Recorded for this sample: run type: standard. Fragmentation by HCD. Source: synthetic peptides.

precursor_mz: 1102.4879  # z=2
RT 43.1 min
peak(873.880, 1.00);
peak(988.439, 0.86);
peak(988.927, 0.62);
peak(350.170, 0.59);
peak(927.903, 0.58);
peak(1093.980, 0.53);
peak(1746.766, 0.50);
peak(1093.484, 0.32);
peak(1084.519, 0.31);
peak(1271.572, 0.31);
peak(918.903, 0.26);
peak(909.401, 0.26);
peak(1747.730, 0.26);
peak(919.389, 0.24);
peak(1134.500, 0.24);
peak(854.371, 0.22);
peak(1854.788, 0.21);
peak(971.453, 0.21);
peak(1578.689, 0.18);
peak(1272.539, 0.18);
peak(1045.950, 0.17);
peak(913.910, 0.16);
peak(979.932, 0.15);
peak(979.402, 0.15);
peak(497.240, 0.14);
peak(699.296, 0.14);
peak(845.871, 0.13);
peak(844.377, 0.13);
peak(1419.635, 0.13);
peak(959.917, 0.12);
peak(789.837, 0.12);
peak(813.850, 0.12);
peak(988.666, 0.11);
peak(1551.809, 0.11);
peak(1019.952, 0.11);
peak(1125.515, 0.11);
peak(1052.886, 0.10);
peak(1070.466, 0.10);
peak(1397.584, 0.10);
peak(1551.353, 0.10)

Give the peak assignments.
  350.17 y3 +PSF
  497.24 y4 +F
  971.45 y8
  1134.50 y9 +Y
  1271.57 y10 +H
  1578.69 y12 +C[Carbamidomethyl]F
  789.84 y12^2
  1746.77 y14 +PA
  873.88 y14^2
  909.40 y15^2 +A
  959.92 y16^2 +T
  988.44 y17^2 +G
  1045.95 y18^2 +D
  1070.47 b10
  854.37 b15^2
  1854.79 b16 +F
  927.90 b16^2
  1019.95 b18^2 +PS
  979.93 y17-NH3^2
  845.87 b15-NH3^2
  918.90 b16-H2O^2
  919.39 b16-NH3^2
  1093.48 parent-H2O^2
  1093.98 parent-NH3^2

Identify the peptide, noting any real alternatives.
LDGTAPAC[Carbamidomethyl]FHYC[Carbamidomethyl]RASFPSF (confidence 0.99)